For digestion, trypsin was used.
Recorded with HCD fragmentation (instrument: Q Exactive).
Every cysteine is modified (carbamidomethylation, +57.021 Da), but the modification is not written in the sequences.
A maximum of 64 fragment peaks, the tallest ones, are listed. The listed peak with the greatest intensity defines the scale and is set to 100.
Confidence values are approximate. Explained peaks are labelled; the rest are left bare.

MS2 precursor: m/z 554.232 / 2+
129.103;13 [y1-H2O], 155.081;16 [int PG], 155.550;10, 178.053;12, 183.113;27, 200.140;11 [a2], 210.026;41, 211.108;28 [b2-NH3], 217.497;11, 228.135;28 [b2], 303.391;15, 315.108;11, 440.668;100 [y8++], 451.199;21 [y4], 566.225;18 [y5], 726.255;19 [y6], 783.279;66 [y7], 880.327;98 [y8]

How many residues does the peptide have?
10 residues in total.

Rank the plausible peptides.
LNPGCDSCGK
Match probability: 99%

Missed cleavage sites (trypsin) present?
None present.

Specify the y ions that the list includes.
y4, y5, y6, y7 and y8.

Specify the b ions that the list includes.
b2.